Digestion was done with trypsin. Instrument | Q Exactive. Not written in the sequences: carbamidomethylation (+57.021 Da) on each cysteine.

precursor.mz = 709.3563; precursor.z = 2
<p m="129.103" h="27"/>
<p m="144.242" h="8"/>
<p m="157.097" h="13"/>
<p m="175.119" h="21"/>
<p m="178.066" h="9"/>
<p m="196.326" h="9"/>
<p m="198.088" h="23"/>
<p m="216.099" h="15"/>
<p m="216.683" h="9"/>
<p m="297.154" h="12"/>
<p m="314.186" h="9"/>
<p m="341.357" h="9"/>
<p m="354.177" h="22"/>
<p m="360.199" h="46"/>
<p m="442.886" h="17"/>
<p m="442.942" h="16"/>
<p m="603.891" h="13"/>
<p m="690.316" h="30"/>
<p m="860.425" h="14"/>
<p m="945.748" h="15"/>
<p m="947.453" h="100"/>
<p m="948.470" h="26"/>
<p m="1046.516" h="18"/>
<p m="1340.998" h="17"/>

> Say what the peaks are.
175.119 is y1 | 360.199 is y3 | 690.316 is y7 | 860.425 is y9 | 947.453 is y10 | 1046.516 is y11 | 157.097 is b2 | 354.177 is b4-H2O | 129.103 is a2 | 198.088 is internal NT-H2O | 216.099 is internal NT

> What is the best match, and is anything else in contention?
  GVNTVSGISGADNAR: almost certain, 99%

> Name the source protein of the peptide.
ABC-type uncharacterized transport system domain-containing protein (HMPREF9195_00931, A0AA87NMT6, Treponema medium), residues 412 to 426.

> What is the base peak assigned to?
Peak at m/z 947.453, assigned y10: the last 10 residues (SGISGADNAR), charge 1+.